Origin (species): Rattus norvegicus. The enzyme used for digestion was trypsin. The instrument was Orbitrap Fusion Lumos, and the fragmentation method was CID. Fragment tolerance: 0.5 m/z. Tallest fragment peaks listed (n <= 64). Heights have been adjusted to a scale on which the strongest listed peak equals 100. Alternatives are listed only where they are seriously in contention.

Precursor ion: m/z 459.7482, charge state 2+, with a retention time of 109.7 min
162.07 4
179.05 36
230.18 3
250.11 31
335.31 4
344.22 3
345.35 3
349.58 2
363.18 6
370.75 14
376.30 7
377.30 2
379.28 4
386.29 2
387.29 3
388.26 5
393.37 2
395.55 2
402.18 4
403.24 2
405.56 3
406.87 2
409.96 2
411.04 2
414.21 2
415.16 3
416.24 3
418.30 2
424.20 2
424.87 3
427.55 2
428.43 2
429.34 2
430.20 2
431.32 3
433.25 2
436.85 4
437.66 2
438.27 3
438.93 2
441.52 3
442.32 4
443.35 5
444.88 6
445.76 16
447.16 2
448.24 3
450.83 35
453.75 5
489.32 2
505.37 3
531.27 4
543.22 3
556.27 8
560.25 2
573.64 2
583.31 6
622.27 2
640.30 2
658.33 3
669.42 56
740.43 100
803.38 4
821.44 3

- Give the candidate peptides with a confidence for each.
  [TMT6plex]-SAPALAC[Carbamidomethyl] - 90%

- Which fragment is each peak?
  179.05 is y1 | 250.11 is y2 | 363.18 is y3 | 531.27 is y5 | 388.26 is b2 | 556.27 is b4 | 669.42 is b5 | 740.43 is b6 | 450.83 is precursor-H2O++

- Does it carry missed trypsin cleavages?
  Missed cleavages: none.